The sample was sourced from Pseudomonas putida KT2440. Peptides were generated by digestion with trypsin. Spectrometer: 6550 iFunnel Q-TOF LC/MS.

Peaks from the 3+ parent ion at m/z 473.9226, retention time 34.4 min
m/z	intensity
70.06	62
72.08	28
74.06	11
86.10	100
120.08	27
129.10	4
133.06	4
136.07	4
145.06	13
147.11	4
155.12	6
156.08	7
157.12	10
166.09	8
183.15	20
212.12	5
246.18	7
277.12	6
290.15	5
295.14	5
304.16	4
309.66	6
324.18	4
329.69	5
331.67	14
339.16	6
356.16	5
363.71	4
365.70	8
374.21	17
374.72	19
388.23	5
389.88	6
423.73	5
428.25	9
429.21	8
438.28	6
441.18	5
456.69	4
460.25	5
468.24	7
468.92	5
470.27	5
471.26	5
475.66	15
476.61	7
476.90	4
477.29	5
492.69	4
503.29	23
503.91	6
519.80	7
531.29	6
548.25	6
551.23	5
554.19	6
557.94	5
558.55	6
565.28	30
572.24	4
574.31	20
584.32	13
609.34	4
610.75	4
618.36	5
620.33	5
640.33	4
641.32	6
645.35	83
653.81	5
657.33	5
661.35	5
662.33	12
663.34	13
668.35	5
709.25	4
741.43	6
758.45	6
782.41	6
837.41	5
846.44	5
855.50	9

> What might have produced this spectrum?
VGFFNPIAAGAEVK, confident

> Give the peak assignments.
70.06  Imm-P
72.08  Imm-V
74.06  y1^2
86.10  Imm-L/I
120.08  Imm-F
129.10  a2
147.11  y1
246.18  y2
295.14  internal FF
304.16  b3
428.25  y9^2
468.24  p-17^3
503.29  y5
548.25  b5-17
565.28  b5
574.31  y6
645.35  y7
662.33  b6
758.45  y8
846.44  b8
855.50  y9

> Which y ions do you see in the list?
y1, y2, y5, y6, y7, y8 and y9.

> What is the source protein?
Small ribosomal subunit protein bS16 (rpsP, Q88MV6), residues 36 to 49.

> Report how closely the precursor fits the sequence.
Error in ppm: -6.9 (calculated m/z 473.9259).

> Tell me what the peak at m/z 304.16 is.
m/z 304.16 corresponds to b3, i.e. the first 3 residues (VGF), charge 1+.